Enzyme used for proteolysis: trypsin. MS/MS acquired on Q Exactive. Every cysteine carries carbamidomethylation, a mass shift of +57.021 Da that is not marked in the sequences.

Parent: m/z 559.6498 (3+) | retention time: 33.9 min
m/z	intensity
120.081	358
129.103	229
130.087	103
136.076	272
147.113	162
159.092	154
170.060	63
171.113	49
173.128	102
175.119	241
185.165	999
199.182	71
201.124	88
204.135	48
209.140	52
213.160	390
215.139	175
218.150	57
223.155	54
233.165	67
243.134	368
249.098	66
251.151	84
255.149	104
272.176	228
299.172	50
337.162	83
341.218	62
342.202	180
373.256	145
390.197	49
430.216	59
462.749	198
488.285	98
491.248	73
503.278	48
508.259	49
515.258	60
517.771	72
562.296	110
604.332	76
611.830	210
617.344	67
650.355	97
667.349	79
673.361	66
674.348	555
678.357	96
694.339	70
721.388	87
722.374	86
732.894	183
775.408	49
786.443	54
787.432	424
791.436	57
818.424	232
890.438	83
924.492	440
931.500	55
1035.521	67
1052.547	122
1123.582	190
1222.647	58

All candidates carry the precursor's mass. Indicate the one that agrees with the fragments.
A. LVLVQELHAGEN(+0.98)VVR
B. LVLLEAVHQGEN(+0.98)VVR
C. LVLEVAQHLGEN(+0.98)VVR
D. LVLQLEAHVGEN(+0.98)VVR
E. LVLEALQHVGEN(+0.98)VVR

Answer C: LVLEVAQHLGEN(+0.98)VVR. The matched b and y ions number 6 for A, 6 for B, 14 for C, 6 for D and 8 for E.

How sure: 98%
Peak identities: 185.165 [a2+] | 674.348 [y6+] | 924.492 [y8+] | 787.432 [y7+] | 213.160 [b2+] | 243.134 [internal LE] | 175.119 [y1+] | 611.830 [y11++] | 462.749 [y8++] | 1123.582 [y10+] | 732.894 [y13++] | 342.202 [internal VLE] | 215.139 [internal LE-CO] | 373.256 [y3+] | 1052.547 [y9+] | 562.296 [y10++] | 488.285 [y4+] | 251.151 [internal HL] | 337.162 [internal AQH] | 667.349 [y12-H2O++] | 517.771 [y9-H2O++] | 1035.521 [y9-NH3+] | 1222.647 [y11+] | 223.155 [internal HL-CO] | 299.172 [internal VAQ] | 171.113 [internal VA]